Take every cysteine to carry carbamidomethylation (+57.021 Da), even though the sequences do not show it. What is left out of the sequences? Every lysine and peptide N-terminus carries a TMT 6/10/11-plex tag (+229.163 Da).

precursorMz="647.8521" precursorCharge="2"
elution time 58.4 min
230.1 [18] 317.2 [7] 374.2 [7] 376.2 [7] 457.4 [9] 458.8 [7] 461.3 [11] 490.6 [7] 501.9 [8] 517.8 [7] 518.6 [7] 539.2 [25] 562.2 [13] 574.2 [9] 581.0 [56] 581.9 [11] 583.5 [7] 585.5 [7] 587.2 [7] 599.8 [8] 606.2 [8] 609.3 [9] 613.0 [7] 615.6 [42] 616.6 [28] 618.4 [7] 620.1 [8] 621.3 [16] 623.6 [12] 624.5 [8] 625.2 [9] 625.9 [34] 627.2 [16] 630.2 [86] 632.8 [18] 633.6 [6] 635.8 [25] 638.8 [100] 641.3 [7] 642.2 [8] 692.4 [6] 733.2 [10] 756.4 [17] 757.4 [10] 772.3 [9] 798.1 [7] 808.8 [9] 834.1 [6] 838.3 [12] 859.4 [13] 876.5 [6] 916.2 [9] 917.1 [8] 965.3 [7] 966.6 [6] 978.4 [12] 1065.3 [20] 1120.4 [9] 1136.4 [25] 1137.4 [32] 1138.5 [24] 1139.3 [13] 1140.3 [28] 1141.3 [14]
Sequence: SGSTSPLGFGR
Match probability: 0.90
Competing matches: none
Modifications: only the fixed ones; Elemental formula: C53[13C]4H92N15[15N]O18; Theoretical neutral mass: 1293.6880 Da; Bonds covered: 6 of 10; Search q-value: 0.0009; From protein: Serine/threonine-protein kinase (Ulk1, Q6PB82); Position in protein: 465-475; Protein's organism: Mus musculus; Order taken from the database: S5-L7, G8-G10
Peak labels:
230.1 [18][unknown] 317.2 [7][b_1] 374.2 [7][b_2] 376.2 [7][unknown] 457.4 [9][unknown] 458.8 [7][unknown] 461.3 [11][b_3] 490.6 [7][unknown] 501.9 [8][unknown] 517.8 [7][unknown] 518.6 [7][unknown] 539.2 [25][unknown] 562.2 [13][b_4] 574.2 [9][unknown] 581.0 [56][unknown] 581.9 [11][unknown] 583.5 [7][unknown] 585.5 [7][unknown] 587.2 [7][unknown] 599.8 [8][unknown] 606.2 [8][unknown] 609.3 [9][unknown] 613.0 [7][unknown] 615.6 [42][unknown] 616.6 [28][unknown] 618.4 [7][unknown] 620.1 [8][unknown] 621.3 [16][unknown] 623.6 [12][unknown] 624.5 [8][unknown] 625.2 [9][unknown] 625.9 [34][unknown] 627.2 [16][unknown] 630.2 [86][unknown] 632.8 [18][unknown] 633.6 [6][unknown] 635.8 [25][unknown] 638.8 [100][precursor-H2O++] 641.3 [7][unknown] 642.2 [8][unknown] 692.4 [6][unknown] 733.2 [10][y_7] 756.4 [17][unknown] 757.4 [10][unknown] 772.3 [9][unknown] 798.1 [7][unknown] 808.8 [9][unknown] 834.1 [6][unknown] 838.3 [12][unknown] 859.4 [13][b_7] 876.5 [6][unknown] 916.2 [9][unknown] 917.1 [8][unknown] 965.3 [7][unknown] 966.6 [6][unknown] 978.4 [12][y_10] 1065.3 [20][unknown] 1120.4 [9][b_10] 1136.4 [25][unknown] 1137.4 [32][unknown] 1138.5 [24][unknown] 1139.3 [13][unknown] 1140.3 [28][unknown] 1141.3 [14][unknown]

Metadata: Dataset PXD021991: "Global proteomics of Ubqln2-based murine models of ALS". The study's record names Homo sapiens and Mus musculus. Conditions of this sample: material: hippocampus; tmt channels: Ubqln2 knockout and wild type littermates mixed; method: TMT10-plex SPS-MS3, Orbitrap Fusion; fraction: 7. Proteins were proteolysed with trypsin. The fragmentation method was CID. Fragment tolerance: 0.5 m/z.